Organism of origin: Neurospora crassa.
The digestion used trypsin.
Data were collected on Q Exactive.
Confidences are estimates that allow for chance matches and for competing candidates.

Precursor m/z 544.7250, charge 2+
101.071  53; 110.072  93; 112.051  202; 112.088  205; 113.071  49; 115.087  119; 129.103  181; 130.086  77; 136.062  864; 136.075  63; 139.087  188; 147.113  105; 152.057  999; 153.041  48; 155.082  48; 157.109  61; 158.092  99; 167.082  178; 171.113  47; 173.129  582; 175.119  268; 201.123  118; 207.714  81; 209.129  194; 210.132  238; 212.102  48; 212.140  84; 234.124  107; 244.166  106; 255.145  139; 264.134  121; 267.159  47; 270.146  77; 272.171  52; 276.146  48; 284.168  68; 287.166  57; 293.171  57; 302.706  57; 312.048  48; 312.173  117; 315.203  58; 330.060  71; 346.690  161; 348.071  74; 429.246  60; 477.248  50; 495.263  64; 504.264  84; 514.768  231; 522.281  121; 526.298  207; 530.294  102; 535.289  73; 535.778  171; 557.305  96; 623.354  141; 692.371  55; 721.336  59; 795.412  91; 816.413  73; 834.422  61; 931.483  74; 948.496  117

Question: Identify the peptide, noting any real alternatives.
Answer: SIS[Phospho]PPNS[Phospho]VK
Confidence: very likely, 95%

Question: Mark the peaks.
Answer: 147.113 is y1; 721.336 is y6; 201.123 is b2; 129.103 is y1-H2O; 130.086 is y1-NH3; 315.203 is y3-H3PO4; 429.246 is y4-H3PO4; 526.298 is y5-H3PO4; 623.354 is y6-H3PO4; 312.173 is y6-H3PO4^2+; 270.146 is b3-H3PO4; 173.129 is a2

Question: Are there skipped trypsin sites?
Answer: Count: 0.